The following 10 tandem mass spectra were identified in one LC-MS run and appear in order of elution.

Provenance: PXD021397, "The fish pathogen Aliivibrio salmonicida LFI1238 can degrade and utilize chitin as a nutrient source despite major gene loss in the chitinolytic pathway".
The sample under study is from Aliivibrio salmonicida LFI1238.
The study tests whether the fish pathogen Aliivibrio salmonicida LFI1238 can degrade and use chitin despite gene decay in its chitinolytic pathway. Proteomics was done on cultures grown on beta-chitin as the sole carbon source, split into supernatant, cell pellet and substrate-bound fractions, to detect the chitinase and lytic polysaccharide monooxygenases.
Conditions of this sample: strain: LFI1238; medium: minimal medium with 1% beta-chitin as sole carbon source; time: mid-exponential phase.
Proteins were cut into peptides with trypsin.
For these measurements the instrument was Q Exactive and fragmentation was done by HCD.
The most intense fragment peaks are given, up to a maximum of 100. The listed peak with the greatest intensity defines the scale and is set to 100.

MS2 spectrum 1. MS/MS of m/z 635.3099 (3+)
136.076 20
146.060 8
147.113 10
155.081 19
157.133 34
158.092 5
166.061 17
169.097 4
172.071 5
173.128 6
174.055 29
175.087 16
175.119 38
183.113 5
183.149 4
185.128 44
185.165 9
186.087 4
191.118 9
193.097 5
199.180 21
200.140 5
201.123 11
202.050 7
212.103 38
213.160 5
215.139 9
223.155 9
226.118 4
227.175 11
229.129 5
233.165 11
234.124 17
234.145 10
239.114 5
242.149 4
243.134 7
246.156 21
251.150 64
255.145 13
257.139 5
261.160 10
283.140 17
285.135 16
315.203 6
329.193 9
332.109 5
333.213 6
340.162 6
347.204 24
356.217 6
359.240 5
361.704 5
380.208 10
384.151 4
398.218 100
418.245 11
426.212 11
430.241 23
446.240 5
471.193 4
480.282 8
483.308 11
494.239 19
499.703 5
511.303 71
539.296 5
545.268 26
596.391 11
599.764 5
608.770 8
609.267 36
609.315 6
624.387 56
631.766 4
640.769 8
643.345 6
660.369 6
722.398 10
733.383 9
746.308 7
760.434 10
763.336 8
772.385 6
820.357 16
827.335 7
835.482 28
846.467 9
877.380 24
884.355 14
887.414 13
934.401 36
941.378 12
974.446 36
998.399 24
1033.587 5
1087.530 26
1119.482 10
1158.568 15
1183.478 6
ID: IHFIIPGGAGGGW(diox)DM(ox)TAR
Assignment confidence: 0.90
Runners-up: none
Modified residues: dioxidation on W13 and oxidation on M15
Stretches of unproven order: I1-H2
Peak identities: y1 = 175.12, y2 = 246.16, y3 = 347.20, y4 = 494.24, y5 = 609.27, y6 = 827.34, y7 = 884.36, y8 = 941.38, y8^2+ = 471.19, y9 = 998.40, y9^2+ = 499.70, y12 = 1183.48, y13^2+ = 640.77, b2 = 251.15, b3 = 398.22, b4 = 511.30, b5 = 624.39, b8 = 835.48, b8^2+ = 418.25, b12^2+ = 539.30, y1-17 = 158.09, y2-17 = 229.13, y3-18 = 329.19, y4-64 = 430.24, y5-64 = 545.27, y6-64 = 763.34, y7-64 = 820.36, y8-64 = 877.38, y9-64 = 934.40, y12-64 = 1119.48, y13-64^2+ = 608.77, y13-18^2+ = 631.77, b3-18 = 380.21, a2 = 223.16, a4 = 483.31, a5 = 596.39, int(PG) = 155.08, int(GGG) = 172.07, int(GGA) = 186.09, int(II-28) = 199.18, int(PGG) = 212.10, int(II) = 227.18, int(FI-28) = 233.17, int(HF-28) = 257.14, int(FI) = 261.16, int(PGGA) = 283.14, int(HF) = 285.14, int(PGGAG) = 340.16

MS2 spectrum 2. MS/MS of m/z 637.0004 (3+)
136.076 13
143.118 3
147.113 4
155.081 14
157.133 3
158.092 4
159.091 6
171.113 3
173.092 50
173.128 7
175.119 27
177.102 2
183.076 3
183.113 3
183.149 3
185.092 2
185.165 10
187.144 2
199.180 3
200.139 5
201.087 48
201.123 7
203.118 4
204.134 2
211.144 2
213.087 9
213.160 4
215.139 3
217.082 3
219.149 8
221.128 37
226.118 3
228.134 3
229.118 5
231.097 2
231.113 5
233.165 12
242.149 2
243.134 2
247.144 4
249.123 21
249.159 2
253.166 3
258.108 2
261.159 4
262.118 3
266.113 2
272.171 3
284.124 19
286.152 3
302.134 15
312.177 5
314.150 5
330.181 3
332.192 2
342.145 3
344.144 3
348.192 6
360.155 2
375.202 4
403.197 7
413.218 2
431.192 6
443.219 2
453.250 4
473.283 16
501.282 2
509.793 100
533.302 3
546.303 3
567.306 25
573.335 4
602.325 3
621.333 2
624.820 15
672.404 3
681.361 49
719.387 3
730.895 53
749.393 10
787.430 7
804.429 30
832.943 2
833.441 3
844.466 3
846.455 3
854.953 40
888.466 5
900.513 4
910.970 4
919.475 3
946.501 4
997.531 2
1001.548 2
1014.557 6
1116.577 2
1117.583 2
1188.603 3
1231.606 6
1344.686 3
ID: AETFVIDDIRFEGLQR
Assignment confidence: 0.99
Runners-up: none
Modified residues: none
Stretches of unproven order: G13-Q15
Peak identities: y1 = 175.12, y4 = 473.28, y5 = 602.33, y6 = 749.39, y6^2+ = 375.20, y7^2+ = 453.25, y8^2+ = 509.79, y9^2+ = 567.31, y10^2+ = 624.82, y11^2+ = 681.36, y12^2+ = 730.90, y13^2+ = 804.43, y14^2+ = 854.95, y15^2+ = 919.48, b2 = 201.09, b3 = 302.13, y1-17 = 158.09, y2-17 = 286.15, y7-17 = 888.47, y8-17 = 1001.55, y8-17^2+ = 501.28, y9-17 = 1116.58, y10-17 = 1231.61, y11-17 = 1344.69, y15-17^2+ = 910.97, b2-18 = 183.08, b3-18 = 284.12, b4-18 = 431.19, a2 = 173.09, int(GL-28) = 143.12, int(GL) = 171.11, int(VI-28) = 185.17, int(ID-28) = 201.12, int(ET-18) = 213.09, int(VI) = 213.16, int(FV-28) = 219.15, int(TF-28) = 221.13, int(ID) = 229.12, int(ET) = 231.10, int(TF-18) = 231.11, int(LQ) = 242.15, int(FV) = 247.14, int(TF) = 249.12, int(TFV-18) = 330.18, int(IDD) = 344.14, int(TFV) = 348.19, int(IRFE) = 546.30, y9-17 iso1 = 1117.58

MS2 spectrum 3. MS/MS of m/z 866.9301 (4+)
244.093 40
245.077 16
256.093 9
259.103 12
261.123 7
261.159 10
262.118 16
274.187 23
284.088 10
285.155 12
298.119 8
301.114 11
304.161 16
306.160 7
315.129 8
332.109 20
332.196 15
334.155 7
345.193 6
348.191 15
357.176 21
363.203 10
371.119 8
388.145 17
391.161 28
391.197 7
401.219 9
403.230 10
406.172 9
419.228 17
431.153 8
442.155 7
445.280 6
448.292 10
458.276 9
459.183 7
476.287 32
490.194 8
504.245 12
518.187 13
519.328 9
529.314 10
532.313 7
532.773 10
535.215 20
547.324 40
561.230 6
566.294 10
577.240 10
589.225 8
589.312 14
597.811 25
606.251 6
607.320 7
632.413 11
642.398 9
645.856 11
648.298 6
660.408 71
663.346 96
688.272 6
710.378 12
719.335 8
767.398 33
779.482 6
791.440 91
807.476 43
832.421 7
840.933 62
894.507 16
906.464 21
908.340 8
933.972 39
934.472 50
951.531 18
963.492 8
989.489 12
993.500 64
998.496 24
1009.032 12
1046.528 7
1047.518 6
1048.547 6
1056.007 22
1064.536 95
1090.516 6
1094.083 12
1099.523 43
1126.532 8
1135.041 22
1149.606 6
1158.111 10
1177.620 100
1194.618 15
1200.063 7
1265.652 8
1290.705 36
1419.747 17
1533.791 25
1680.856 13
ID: KSFIALFSGNEASDEWFNEILASDKPYVER with an M+2 precursor
Assignment confidence: 0.99
Runners-up: none
Modified residues: none
Stretches of unproven order: K1-F3, N10-E11, E29-R30
Peak identities: y2 = 304.16, y3 = 403.23, y4 = 566.29, y5 = 663.35, y6 = 791.44, y7 = 906.46, y8 = 993.50, y9 = 1064.54, y9^2+ = 532.77, y10 = 1177.62, y10^2+ = 589.31, y11 = 1290.71, y11^2+ = 645.86, y12 = 1419.75, y12^2+ = 710.38, y13 = 1533.79, y13^2+ = 767.40, y14 = 1680.86, y14^2+ = 840.93, y15^2+ = 933.97, y16^2+ = 998.50, y17^2+ = 1056.01, y18^2+ = 1099.52, y19^2+ = 1135.04, b3 = 363.20, b4 = 476.29, b5 = 547.32, b6 = 660.41, b7 = 807.48, b8 = 894.51, b9 = 951.53, b11 = 1194.62, b11^2+ = 597.81, b12 = 1265.65, y9-18 = 1046.53, y9-17 = 1047.52, y14-17^2+ = 832.42, y16-18^2+ = 989.49, y18-18^2+ = 1090.52, y19-17^2+ = 1126.53, b3-18 = 345.19, b4-18 = 458.28, b5-18 = 529.31, b6-18 = 642.40, b10-17 = 1048.55, a4 = 448.29, a5 = 519.33, a6 = 632.41, a7 = 779.48, int(NE) = 244.09, int(DE) = 245.08, int(SGN) = 259.10, int(PY) = 261.12, int(FI) = 261.16, int(FN) = 262.12, int(GNE) = 301.11, int(WF-28) = 306.16, int(NEA) = 315.13, int(SDE) = 332.11, int(FIA) = 332.20, int(WF) = 334.16, int(SFI) = 348.19, int(NEI) = 357.18, int(SGNE) = 388.15, int(FNE) = 391.16, int(FSGN) = 406.17, int(SFIA) = 419.23, int(DEW) = 431.15, int(FIAL) = 445.28, int(FNEI) = 504.25, int(SDEW) = 518.19, int(EWFN) = 577.24, y15^2+ iso1 = 934.47

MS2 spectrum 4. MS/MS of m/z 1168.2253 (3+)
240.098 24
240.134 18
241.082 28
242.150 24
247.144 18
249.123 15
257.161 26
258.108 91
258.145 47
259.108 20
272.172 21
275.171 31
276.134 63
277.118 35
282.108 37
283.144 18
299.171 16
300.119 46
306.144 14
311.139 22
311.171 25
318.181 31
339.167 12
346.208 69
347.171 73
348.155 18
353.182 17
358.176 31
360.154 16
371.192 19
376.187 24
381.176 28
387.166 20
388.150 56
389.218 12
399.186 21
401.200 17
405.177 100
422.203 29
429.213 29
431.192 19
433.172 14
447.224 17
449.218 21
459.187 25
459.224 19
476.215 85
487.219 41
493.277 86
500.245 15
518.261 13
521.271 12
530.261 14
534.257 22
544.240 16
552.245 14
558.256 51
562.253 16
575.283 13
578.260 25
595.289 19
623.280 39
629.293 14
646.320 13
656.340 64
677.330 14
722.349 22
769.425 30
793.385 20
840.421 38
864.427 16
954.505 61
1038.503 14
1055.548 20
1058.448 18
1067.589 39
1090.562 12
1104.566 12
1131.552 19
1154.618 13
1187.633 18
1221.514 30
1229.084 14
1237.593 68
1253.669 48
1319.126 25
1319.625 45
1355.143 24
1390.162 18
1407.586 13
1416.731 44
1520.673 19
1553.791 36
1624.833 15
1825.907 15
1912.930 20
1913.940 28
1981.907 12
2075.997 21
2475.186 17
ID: AFQEFVAAYPDSVYSSNAHYWLGQLYFAQK with an M+2 precursor
Assignment confidence: 0.99
Runners-up: none
Modified residues: none
Stretches of unproven order: A1-Q3, P10-D11, S12-V13, S16-N17, G23-Q24, Q29-K30
Peak identities: y2 = 275.17, y3 = 346.21, y4 = 493.28, y4^2+ = 247.14, y5 = 656.34, y6 = 769.43, y8 = 954.51, y9 = 1067.59, y10 = 1253.67, y11 = 1416.73, y12 = 1553.79, y13 = 1624.83, y15 = 1825.91, y16 = 1912.93, y17 = 2076.00, y17^2+ = 1038.50, y19^2+ = 1131.55, y21^2+ = 1237.59, y22^2+ = 1319.13, y24^2+ = 1390.16, b3 = 347.17, b4 = 476.22, b5 = 623.28, b6 = 722.35, b7 = 793.39, b8 = 864.43, y2-18 = 257.16, y2-17 = 258.15, y21-17^2+ = 1229.08, b4-17 = 459.19, a5 = 595.29, int(VAA) = 242.15, int(PDS-18) = 282.11, int(LGQ) = 299.17, int(PDS) = 300.12, int(AAY) = 306.14, int(FVA) = 318.18, int(EFV-18) = 358.18, int(SSNA) = 360.15, int(EFV) = 376.19, int(FQE-18) = 387.17, int(FVAA) = 389.22, int(PDSV) = 399.19, int(FQE) = 405.18, int(EFVA) = 447.22, int(FQEF) = 552.25, int(PDSVY) = 562.25, y22^2+ iso1 = 1319.63, y16 iso1 = 1913.94

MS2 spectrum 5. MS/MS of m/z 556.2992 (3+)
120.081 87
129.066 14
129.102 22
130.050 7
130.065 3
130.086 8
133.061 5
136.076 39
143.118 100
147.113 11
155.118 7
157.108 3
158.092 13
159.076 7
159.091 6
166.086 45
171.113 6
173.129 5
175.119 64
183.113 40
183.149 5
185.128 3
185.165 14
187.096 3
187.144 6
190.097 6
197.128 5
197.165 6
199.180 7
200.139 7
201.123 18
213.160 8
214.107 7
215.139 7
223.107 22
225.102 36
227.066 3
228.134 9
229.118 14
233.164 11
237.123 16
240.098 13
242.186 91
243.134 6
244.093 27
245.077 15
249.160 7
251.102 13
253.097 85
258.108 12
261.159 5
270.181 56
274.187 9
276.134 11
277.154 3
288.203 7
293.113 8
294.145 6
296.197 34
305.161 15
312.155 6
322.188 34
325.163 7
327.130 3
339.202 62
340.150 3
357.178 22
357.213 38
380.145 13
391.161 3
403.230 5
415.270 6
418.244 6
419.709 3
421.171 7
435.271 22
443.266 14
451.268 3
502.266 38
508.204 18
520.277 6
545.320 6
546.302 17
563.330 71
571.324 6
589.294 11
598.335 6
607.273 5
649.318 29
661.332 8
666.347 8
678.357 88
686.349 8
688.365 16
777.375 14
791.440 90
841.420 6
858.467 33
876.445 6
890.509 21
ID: (cam)-IVSYEQVLDQLFR
Assignment confidence: 0.90
Runners-up: none
Modified residues: carbamidomethylation on the N-terminus
Stretches of unproven order: none
Peak identities: y1 = 175.12, y2 = 322.19, y3 = 435.27, y4 = 563.33, y5 = 678.36, y6 = 791.44, y7 = 890.51, b1 = 171.11, b2 = 270.18, b3 = 357.21, b4 = 520.28, b5 = 649.32, b6 = 777.38, b7 = 876.45, y1-18 = 157.11, y1-17 = 158.09, y2-17 = 305.16, y3-17 = 418.24, y4-18 = 545.32, y4-17 = 546.30, y5-17 = 661.33, b3-18 = 339.20, b4-18 = 502.27, a1 = 143.12, a2 = 242.19, int(VL-28) = 185.17, int(QV-28) = 200.14, int(LD-28) = 201.12, int(VL) = 213.16, int(SY-28) = 223.11, int(QV) = 228.13, int(LD) = 229.12, int(LF-28) = 233.16, int(EQ-18) = 240.10, int(DQ) = 244.09, int(SY) = 251.10, int(EQ) = 258.11, int(LF) = 261.16, int(YE) = 293.11, int(EQV) = 357.18, int(SYE) = 380.15, int(YEQ) = 421.17, int(SYEQ) = 508.20, immonium F = 120.08, immonium Y = 136.08

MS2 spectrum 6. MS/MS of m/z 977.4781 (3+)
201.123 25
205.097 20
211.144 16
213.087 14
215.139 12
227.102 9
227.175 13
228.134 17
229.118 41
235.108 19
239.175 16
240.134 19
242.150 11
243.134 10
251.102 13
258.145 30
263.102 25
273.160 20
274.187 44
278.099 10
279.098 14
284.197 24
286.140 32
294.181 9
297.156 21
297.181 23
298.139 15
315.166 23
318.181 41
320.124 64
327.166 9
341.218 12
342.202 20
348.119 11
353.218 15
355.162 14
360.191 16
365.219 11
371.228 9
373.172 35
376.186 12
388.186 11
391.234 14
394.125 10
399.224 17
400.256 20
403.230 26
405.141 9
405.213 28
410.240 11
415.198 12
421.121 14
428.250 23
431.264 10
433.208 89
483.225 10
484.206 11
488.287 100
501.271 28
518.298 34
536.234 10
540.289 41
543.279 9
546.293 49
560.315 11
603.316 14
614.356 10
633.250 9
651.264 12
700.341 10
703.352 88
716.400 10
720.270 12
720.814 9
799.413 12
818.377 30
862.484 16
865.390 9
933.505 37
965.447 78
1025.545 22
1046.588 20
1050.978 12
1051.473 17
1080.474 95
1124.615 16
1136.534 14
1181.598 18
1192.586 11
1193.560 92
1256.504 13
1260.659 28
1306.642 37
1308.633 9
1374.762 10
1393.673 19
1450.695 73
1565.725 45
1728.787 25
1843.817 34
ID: LDFGILGISGIDYDGSLLDFDYHEVR with an M+1 precursor
Assignment confidence: 0.99
Runners-up: none
Modified residues: none
Stretches of unproven order: L1-D2, L6-G7, S9-I11, V25-R26
Peak identities: y2 = 274.19, y3 = 403.23, y4 = 540.29, y5 = 703.35, y6 = 818.38, y7 = 965.45, y7^2+ = 483.23, y8 = 1080.47, y9 = 1193.56, y10 = 1306.64, y11 = 1393.67, y12 = 1450.70, y13 = 1565.73, y14 = 1728.79, y15 = 1843.82, y18^2+ = 1050.98, b2 = 229.12, b3 = 376.19, b4 = 433.21, b5 = 546.29, b7 = 716.40, b4-18 = 415.20, a2 = 201.12, a4 = 405.21, a5 = 518.30, int(FG) = 205.10, int(IL) = 227.18, int(DF-28) = 235.11, int(GIS-18) = 240.13, int(DY-28) = 251.10, int(GIS) = 258.15, int(DF) = 263.10, int(DY) = 279.10, int(GIL) = 284.20, int(GID) = 286.14, int(GISG) = 315.17, int(FGI) = 318.18, int(DFG) = 320.12, int(GILG) = 341.22, int(LLD) = 342.20, int(LGIS) = 371.23, int(SGID) = 373.17, int(DYD) = 394.13, int(FGIL) = 431.26, y18^2+ iso1 = 1051.47

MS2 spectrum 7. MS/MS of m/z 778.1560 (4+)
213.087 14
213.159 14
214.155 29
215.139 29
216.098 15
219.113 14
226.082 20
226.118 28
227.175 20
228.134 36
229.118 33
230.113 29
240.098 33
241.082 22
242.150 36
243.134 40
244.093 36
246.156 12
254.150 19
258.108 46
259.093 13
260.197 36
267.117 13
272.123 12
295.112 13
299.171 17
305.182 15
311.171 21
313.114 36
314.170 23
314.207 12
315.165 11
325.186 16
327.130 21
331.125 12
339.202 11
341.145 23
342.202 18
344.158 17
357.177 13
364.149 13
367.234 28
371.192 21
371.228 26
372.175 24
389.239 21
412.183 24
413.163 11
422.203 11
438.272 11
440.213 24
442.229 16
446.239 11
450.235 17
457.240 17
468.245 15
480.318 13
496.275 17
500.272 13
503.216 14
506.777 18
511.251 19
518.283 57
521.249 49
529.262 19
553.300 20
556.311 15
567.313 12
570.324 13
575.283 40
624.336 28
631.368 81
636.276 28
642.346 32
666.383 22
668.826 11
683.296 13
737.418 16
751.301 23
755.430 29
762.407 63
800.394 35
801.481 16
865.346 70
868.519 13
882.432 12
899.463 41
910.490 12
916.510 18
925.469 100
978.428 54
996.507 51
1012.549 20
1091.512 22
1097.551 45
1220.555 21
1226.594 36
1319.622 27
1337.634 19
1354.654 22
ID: ALEQSILLTQNINESVQETAYMIEELK with an M+2 precursor
Assignment confidence: 0.95
Runners-up: none
Modified residues: none
Stretches of unproven order: A1-E3, T9-V16, L26-K27
Peak identities: y2 = 260.20, y3 = 389.24, y4 = 518.28, y5 = 631.37, y6 = 762.41, y7 = 925.47, y8 = 996.51, y9 = 1097.55, y10 = 1226.59, y11 = 1354.65, b3 = 314.17, b4 = 442.23, b5 = 529.26, b6 = 642.35, b7 = 755.43, b8 = 868.52, y3-18 = 371.23, y4-18 = 500.27, y11-17 = 1337.63, y11-18^2+ = 668.83, b5-18 = 511.25, b6-18 = 624.34, b7-18 = 737.42, int(NES-18) = 313.11, int(SIL) = 314.21, int(SVQ) = 315.17, int(NES) = 331.13, int(TQN) = 344.16, int(INE) = 357.18, int(LEQ) = 371.19, int(IEE) = 372.18, int(LTQN) = 457.24, int(MIEE) = 503.22

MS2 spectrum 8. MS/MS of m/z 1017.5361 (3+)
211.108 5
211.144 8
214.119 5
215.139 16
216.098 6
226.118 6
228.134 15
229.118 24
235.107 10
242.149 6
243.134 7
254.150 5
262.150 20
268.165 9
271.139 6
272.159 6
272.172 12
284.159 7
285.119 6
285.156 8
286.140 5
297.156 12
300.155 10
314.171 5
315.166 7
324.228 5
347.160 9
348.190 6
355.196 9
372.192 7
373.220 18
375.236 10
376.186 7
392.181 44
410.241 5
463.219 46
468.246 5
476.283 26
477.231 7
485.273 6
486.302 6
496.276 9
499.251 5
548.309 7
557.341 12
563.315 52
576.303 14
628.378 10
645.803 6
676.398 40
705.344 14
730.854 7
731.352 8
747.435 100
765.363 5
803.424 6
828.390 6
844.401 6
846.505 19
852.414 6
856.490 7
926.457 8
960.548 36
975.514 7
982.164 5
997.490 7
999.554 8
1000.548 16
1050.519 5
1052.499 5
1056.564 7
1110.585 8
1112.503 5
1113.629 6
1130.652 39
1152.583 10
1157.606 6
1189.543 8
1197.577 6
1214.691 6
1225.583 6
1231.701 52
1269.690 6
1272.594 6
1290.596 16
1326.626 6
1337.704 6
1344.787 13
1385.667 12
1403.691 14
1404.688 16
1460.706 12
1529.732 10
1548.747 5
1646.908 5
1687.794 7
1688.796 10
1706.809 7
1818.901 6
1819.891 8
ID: DLYALEFEAHTLGSSALTLGNVALSTISR with an M+1 precursor
Assignment confidence: 0.99
Runners-up: none
Modified residues: none
Stretches of unproven order: D1-L2, E8-A9, S14-A16, L19-G20, S28-R29
Peak identities: y2 = 262.15, y3 = 375.24, y4 = 476.28, y5 = 563.32, y6 = 676.40, y7 = 747.44, y8 = 846.51, y9 = 960.55, y11 = 1130.65, y12 = 1231.70, y13 = 1344.79, y17 = 1646.91, y20^2+ = 999.55, b2 = 229.12, b3 = 392.18, b4 = 463.22, b5 = 576.30, b6 = 705.34, b7 = 852.41, b9 = 1052.50, b10 = 1189.54, b11 = 1290.60, b11^2+ = 645.80, b12 = 1403.69, b13 = 1460.71, b13^2+ = 730.85, b17 = 1818.90, y10-17 = 1000.55, y11-17 = 1113.63, b2-18 = 211.11, b11-18 = 1272.59, b12-18 = 1385.67, b14-18 = 1529.73, b14-18^2+ = 765.36, b16-18 = 1687.79, b16-18^2+ = 844.40, a5 = 548.31, int(NV) = 214.12, int(TL) = 215.14, int(YA) = 235.11, int(LE) = 243.13, int(TLG-18) = 254.15, int(GNV) = 271.14, int(TLG) = 272.16, int(LGN) = 285.16, int(ALE) = 314.17, int(LYA) = 348.19, int(YALE) = 477.23, b13^2+ iso1 = 731.35, b12 iso1 = 1404.69, b16-18 iso1 = 1688.80, b17 iso1 = 1819.89

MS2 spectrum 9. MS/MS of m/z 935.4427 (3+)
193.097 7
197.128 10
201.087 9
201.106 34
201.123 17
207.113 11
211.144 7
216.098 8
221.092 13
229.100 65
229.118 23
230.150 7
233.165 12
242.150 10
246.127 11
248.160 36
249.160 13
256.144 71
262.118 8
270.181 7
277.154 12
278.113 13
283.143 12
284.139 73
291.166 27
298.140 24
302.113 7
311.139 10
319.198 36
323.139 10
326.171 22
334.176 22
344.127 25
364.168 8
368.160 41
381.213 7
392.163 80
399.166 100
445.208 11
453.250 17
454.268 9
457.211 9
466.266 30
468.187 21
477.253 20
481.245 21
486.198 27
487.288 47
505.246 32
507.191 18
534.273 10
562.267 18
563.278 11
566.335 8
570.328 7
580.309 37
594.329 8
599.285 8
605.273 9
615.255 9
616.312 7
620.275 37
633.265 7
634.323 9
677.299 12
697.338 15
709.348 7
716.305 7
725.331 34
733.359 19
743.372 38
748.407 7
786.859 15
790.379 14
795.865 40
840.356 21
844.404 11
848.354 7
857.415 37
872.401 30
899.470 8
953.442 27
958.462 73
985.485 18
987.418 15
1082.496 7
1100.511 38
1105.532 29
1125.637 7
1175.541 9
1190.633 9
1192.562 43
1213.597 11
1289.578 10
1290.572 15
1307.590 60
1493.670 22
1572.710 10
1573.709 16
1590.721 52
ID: IDPMYLGYFIPWDSFTNYNFATK with an M+1 precursor
Assignment confidence: 0.99
Runners-up: none
Modified residues: none
Stretches of unproven order: I1-D2, T22-K23
Peak identities: y2 = 248.16, y3 = 319.20, y4 = 466.27, y5 = 580.31, y6 = 743.37, y7 = 857.42, y8 = 958.46, y9 = 1105.53, y10 = 1192.56, y11 = 1307.59, y12 = 1493.67, y13 = 1590.72, y13^2+ = 795.87, b2 = 229.12, b3 = 326.17, b4 = 457.21, b5 = 620.28, b6 = 733.36, b7 = 790.38, b8 = 953.44, b9 = 1100.51, b10 = 1213.60, y2-18 = 230.15, y5-17 = 563.28, y10-17 = 1175.54, y11-18 = 1289.58, y11-17 = 1290.57, y13-18 = 1572.71, y13-18^2+ = 786.86, b9-18 = 1082.50, a2 = 201.12, int(YLG) = 334.18, int(DPM) = 344.13, int(GYF) = 368.16, int(PMY) = 392.16, int(PWD) = 399.17, int(LGYF) = 481.25, int(PWDS) = 486.20, int(PMYL) = 505.25, int(DPMY) = 507.19, int(PMYLG) = 562.27, int(PWDSF) = 633.27, int(PMYLGY) = 725.33, y13-18 iso1 = 1573.71

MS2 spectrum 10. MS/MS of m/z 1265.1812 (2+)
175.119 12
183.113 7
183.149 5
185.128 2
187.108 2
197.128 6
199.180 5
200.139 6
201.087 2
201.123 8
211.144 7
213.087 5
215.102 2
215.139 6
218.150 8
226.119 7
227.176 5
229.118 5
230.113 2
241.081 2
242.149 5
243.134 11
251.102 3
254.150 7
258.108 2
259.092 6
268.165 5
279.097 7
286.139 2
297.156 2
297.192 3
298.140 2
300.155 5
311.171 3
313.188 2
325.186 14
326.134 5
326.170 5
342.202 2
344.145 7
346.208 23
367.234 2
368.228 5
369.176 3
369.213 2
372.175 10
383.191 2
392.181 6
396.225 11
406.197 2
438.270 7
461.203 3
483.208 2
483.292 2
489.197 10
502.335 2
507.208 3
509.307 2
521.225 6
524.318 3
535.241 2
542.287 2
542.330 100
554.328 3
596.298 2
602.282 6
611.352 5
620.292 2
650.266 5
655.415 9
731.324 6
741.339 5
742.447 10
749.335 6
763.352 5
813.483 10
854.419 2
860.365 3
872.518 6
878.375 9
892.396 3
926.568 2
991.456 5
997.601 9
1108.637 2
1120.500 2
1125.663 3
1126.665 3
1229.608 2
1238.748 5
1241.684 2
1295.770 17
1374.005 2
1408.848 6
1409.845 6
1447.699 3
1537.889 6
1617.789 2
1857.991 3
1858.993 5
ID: EVDYLEEIELGIQALASIPVGAAK with an M+1 precursor
Assignment confidence: 0.99
Runners-up: none
Modified residues: none
Stretches of unproven order: E1-V2, P19-V20, G21-A22, A23-K24
Peak identities: y2 = 218.15, y4 = 346.21, y6 = 542.33, y7 = 655.42, y8 = 742.45, y9 = 813.48, y10 = 926.57, y11 = 997.60, y12 = 1125.66, y13 = 1238.75, y14 = 1295.77, y15 = 1408.85, y16 = 1537.89, b2 = 229.12, b3 = 344.15, b4 = 507.21, b5 = 620.29, b6 = 749.34, b7 = 878.38, b8 = 991.46, b9 = 1120.50, y2-18 = 200.14, y12-17 = 1108.64, y12-18^2+ = 554.33, b3-18 = 326.13, b4-18 = 489.20, b5-18 = 602.28, b6-18 = 731.32, b7-18 = 860.37, a2 = 201.12, int(IP-28) = 183.15, int(AL) = 185.13, int(VD-28) = 187.11, int(PV) = 197.13, int(IP) = 211.14, int(VD) = 215.10, int(LE-28) = 215.14, int(EE-18) = 241.08, int(IQ) = 242.15, int(LE) = 243.13, int(DY-28) = 251.10, int(PVG) = 254.15, int(EE) = 259.09, int(DY) = 279.10, int(ELG) = 300.16, int(IQA) = 313.19, int(PVGA) = 325.19, int(IPVG) = 367.23, int(ASIP) = 369.21, int(LEE) = 372.18, int(DYL) = 392.18, int(PVGAA) = 396.23, int(YLE) = 406.20, int(DYLE) = 521.23, int(YLEE) = 535.24, y12 iso1 = 1126.67, y15 iso1 = 1409.85